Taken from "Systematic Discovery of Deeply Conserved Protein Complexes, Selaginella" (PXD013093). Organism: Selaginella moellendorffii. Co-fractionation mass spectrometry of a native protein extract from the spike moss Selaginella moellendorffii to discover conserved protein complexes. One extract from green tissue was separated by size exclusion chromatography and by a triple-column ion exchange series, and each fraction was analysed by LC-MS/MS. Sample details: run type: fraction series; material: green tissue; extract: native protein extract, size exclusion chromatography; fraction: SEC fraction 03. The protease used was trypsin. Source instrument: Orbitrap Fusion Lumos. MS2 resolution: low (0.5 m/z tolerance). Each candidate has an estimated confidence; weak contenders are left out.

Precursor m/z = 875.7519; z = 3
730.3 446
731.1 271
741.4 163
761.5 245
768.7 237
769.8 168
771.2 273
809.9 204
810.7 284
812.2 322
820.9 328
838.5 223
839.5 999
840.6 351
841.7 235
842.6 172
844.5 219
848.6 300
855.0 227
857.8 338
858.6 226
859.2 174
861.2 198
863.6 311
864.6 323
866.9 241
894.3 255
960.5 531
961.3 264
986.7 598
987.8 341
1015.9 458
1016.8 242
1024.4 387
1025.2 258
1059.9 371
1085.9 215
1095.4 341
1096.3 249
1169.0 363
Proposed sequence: AW(+31.99)M(+15.99)AAQDQPHENLVFPEEVLPR
P(correct): 0.40
Next best: anything else - 0.60
Precursor neutral mass: 2624.234 Da
Fragment ions: 839.5 (y7) | 986.7 (y8) | 960.5 (y16²⁺) | 1024.4 (y17²⁺) | 1059.9 (y18²⁺) | 840.6 (y7+i) | 1095.4 (y19²⁺) | 987.8 (y8+i) | 771.2 (b13²⁺) | 838.5 (y14²⁺)